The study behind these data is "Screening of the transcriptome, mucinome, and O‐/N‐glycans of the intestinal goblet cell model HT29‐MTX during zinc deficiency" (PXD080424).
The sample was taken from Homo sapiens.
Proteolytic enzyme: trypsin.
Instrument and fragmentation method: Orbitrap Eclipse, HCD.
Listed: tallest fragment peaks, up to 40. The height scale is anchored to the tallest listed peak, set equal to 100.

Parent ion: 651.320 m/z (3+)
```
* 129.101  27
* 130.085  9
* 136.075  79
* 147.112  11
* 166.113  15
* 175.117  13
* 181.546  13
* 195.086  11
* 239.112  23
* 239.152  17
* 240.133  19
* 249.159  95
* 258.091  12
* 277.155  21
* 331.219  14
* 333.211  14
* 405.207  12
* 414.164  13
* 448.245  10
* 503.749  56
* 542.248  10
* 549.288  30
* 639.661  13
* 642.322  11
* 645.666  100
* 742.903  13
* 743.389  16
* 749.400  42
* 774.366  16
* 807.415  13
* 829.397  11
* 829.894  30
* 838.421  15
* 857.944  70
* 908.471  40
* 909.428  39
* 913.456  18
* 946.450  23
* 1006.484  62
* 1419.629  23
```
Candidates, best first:
1. YIQKPDNSPC(+57.02)SITDSVK (almost certain)
PTMs: carbamidomethylation on C10; Chemical formula: C83H134N22O30S; Monoisotopic mass: 1950.9357 Da; Bond coverage: 10 of 16; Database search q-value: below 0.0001; Protein match: Target of Nesh-SH3 (ABI3BP, Q7Z7G0); Position in protein: 798-814; Species: Homo sapiens
Peak annotations: {"129.101": "y1-H2O", "130.085": "y1-NH3", "136.075": "imm. Y", "147.112": "y1", "249.159": "a2", "258.091": "int. PC(+57.02)", "277.155": "b2", "333.211": "y3", "405.207": "b3", "448.245": "y4", "503.749": "y9++", "549.288": "y5", "749.400": "y7", "774.366": "y14++", "829.397": "y15-H2O++", "829.894": "y15-NH3++", "909.428": "y8", "946.450": "b8", "1006.484": "y9", "1419.629": "y13"}